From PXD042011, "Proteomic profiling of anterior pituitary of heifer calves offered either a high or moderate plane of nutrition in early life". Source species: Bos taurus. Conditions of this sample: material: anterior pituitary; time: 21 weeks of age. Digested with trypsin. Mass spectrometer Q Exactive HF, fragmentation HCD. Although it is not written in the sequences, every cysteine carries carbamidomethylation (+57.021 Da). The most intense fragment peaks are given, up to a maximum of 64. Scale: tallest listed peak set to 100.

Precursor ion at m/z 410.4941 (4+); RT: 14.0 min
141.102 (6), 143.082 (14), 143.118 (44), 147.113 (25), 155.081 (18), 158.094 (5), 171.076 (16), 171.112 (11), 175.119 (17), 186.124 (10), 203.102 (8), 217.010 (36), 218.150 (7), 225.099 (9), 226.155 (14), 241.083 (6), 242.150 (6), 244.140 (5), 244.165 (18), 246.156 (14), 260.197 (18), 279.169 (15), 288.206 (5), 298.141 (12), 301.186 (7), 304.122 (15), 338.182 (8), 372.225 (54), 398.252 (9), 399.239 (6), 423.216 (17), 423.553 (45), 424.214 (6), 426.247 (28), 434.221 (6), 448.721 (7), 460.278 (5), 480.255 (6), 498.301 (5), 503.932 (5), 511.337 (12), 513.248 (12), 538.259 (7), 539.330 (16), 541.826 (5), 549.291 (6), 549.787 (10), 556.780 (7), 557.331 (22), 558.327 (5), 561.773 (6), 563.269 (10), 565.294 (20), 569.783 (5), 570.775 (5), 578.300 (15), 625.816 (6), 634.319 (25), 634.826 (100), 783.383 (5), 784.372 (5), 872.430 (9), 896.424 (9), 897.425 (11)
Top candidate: RPTAIKTEGKPAEIK, 90%
PTMs: none
Formula: C72H127N21O22
Calculated mass: 1637.9465 Da
Share of listed intensity explained: 18%
Cleavages seen: 6 of 14
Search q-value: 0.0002
Neutral mass: 1637.947 Da
Stretches of unproven order: R1-A4, K6-K10, A12-E13
Fragment annotation: 147.113 -> y1, 260.197 -> y2, 460.278 -> y4, 557.331 -> y5, 279.169 -> y5 2+, 426.247 -> b4, 539.330 -> b5, 541.826 -> b10 2+, 338.182 -> b3-NH3, 398.252 -> a4, 511.337 -> a5